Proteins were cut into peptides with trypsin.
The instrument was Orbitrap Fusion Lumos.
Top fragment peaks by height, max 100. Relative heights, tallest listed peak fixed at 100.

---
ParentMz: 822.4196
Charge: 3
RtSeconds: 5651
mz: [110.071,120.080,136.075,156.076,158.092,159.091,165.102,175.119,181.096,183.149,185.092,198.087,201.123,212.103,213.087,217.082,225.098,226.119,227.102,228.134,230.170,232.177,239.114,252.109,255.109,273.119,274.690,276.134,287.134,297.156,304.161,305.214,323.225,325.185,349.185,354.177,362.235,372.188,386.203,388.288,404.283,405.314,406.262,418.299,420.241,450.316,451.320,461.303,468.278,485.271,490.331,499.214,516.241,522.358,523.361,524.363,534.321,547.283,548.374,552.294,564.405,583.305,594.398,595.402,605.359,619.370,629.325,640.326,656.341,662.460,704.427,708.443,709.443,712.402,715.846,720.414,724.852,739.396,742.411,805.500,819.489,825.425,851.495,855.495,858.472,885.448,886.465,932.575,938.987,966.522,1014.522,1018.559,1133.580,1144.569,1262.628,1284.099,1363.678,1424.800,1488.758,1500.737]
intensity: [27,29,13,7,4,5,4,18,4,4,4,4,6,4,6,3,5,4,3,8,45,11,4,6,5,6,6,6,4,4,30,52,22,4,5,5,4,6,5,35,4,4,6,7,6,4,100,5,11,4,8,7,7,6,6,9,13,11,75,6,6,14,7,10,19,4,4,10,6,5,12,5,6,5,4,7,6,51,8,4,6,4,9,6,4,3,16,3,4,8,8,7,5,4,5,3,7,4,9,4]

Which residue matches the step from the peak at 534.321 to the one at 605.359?
Difference 71.038, in line with alanine (A) (residue mass 71.037).

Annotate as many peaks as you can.
immonium H = 110.07 | immonium F = 120.08 | immonium Y = 136.08 | y1-NH3 = 158.09 | y1 = 175.12 | y2-NH3 = 287.13 | y2 = 304.16 | whole tag = 305.21 | b1 = 406.26 | y4-NH3 = 499.21 | y4 = 516.24 | b2 = 534.32 | b3 = 605.36 | y5 = 629.33 | b4 = 704.43 | b10-NH3²⁺ = 715.85 | y6 = 742.41 | b5 = 851.50 | y7 = 855.50 | b14-H2O²⁺ = 966.52 | y8 = 1018.56 | y9 = 1133.58 | y10 = 1262.63 | y11 = 1363.68 | y12 = 1500.74

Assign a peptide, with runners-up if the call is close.
  (+304.21)-TQAVFNHTEDYILLPDER: 0.90